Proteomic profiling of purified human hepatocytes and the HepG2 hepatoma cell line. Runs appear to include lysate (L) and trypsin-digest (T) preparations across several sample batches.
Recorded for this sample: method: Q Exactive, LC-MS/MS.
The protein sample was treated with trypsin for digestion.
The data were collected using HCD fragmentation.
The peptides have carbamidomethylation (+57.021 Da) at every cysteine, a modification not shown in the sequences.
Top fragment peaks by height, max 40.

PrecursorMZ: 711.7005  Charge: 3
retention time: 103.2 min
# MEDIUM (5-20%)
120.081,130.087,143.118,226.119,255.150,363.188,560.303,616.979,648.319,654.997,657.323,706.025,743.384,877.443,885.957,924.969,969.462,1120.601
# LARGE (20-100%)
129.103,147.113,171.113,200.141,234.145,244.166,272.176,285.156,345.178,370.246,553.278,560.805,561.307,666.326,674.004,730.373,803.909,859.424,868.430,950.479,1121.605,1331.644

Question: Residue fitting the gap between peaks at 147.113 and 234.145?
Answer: The residue mass of serine (S) is 87.032, which matches the gap of 87.032.

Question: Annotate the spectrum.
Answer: b3 (285.156), y1-H2O (129.103), y2 (234.145), y12++ (666.326), y15++ (868.430), y14++ (803.909), y10++ (553.278), y18+++ (674.004), y1 (147.113), y13++ (730.373), y15-H2O++ (859.424), y12 (1331.644), y3-H2O (345.178), b2 (171.113), b17++ (950.479), y1-NH3 (130.087), y17+++ (654.997), b16++ (885.957), y6 (648.319), precursor-NH3+++ (706.025), y3 (363.188), imm F (120.081), y16++ (924.969), y16+++ (616.979), b16-NH3++ (877.443), b6-NH3 (657.323), b13++ (743.384), a2 (143.118)

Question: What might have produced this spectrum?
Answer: LGNIEFKPESRVN[Deamidated]GLDESK (very high, 99%)